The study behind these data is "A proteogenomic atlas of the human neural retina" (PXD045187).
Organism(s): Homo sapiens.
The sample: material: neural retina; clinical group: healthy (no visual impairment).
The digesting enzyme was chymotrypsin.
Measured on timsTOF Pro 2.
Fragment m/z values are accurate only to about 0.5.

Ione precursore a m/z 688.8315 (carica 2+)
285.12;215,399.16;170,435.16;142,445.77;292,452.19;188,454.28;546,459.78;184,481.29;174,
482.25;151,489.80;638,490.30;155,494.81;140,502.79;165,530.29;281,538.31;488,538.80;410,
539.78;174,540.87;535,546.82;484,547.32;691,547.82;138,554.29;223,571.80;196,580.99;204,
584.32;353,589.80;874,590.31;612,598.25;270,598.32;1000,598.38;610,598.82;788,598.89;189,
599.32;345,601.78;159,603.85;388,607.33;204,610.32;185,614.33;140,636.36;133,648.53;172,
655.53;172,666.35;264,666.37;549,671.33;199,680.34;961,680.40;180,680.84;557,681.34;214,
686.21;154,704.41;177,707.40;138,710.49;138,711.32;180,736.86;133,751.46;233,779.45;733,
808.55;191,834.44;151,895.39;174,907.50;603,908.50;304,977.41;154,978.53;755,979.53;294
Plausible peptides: {"TGIKHELQANCY": 0.99}
PTMs: none | Elemental formula: C59H93N17O19S | Share of listed intensity explained: 30% | Bonds covered: 6 of 11 | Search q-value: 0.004 | Protein match: Cofilin-1 (CFL1, P23528) | Location: 129-140 | Species: Homo sapiens | Residues whose order the peaks leave open: T1-K4, H5-E6, C11-Y12
Peak identities:
285.12;215 "y2",399.16;170 "y3",435.16;142 "?",445.77;292 "?",452.19;188 "y4-H2O",454.28;546 "b8^2+",459.78;184 "?",481.29;174 "?",
482.25;151 "?",489.80;638 "?",490.30;155 "?",494.81;140 "?",502.79;165 "?",530.29;281 "?",538.31;488 "?",538.80;410 "?",
539.78;174 "?",540.87;535 "?",546.82;484 "b10^2+",547.32;691 "?",547.82;138 "?",554.29;223 "?",571.80;196 "?",580.99;204 "?",
584.32;353 "?",589.80;874 "?",590.31;612 "?",598.25;270 "?",598.32;1000 "y5",598.38;610 "?",598.82;788 "?",598.89;189 "?",
599.32;345 "?",601.78;159 "?",603.85;388 "?",607.33;204 "?",610.32;185 "?",614.33;140 "?",636.36;133 "?",648.53;172 "?",
655.53;172 "?",666.35;264 "?",666.37;549 "b6",671.33;199 "?",680.34;961 "?",680.40;180 "?",680.84;557 "?",681.34;214 "?",
686.21;154 "?",704.41;177 "?",707.40;138 "?",710.49;138 "?",711.32;180 "y6",736.86;133 "?",751.46;233 "a7",779.45;733 "b7",
808.55;191 "?",834.44;151 "?",895.39;174 "?",907.50;603 "b8",908.50;304 "b8 iso1",977.41;154 "y8",978.53;755 "b9",979.53;294 "b9 iso1"